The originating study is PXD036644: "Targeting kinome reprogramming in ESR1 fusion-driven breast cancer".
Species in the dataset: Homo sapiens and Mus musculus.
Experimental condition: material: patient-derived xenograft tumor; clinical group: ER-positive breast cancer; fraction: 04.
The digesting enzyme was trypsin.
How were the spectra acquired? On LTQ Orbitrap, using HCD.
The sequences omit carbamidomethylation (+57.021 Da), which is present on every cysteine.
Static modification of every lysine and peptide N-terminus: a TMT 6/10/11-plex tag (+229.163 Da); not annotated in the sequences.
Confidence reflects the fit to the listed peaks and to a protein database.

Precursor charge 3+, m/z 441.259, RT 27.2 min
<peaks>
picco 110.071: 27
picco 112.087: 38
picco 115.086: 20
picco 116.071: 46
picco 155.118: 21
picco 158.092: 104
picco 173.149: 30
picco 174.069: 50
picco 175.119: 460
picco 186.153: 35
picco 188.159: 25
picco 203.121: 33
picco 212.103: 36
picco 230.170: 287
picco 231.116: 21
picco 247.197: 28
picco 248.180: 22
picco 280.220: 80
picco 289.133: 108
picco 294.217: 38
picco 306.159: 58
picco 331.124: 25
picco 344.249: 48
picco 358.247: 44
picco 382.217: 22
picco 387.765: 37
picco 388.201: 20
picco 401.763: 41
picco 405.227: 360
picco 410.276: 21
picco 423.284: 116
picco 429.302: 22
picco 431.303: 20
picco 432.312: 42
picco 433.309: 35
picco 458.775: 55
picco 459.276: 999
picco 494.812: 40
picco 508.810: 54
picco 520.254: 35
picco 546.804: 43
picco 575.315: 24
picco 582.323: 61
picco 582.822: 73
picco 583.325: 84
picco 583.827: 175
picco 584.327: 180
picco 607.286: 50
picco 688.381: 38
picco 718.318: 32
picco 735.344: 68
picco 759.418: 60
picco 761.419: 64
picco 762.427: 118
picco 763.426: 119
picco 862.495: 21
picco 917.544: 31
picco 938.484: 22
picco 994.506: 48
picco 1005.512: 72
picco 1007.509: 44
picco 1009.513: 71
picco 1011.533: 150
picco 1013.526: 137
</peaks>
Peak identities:
mz,ion
175.119,y1 +R
306.159,y2 +M
405.227,y3 +V
520.254,y4 +D
607.286,y5 +S
735.344,y6 +Q
294.217,b1++ +K
358.247,b2++ +Q
401.763,b3++ +S
917.544,b4 +D
459.276,b4++
508.810,b5++ +V
158.092,y1-NH3
289.133,y2-NH3
388.201,y3-NH3
718.318,y6-NH3
203.121,internal VM-CO
231.116,internal VM
331.124,internal QSD
112.087,imm(R-NH3)
230.170,whole tag
Interpretation: KQSDVMR
ID confidence: almost certain, 99%
Calculated mass: 1320.7590 Da
Explained intensity: 54%
Backbone bonds with an ion: 6 of 6
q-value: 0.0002
Observed mass: 1320.755 Da
Order taken from the database: none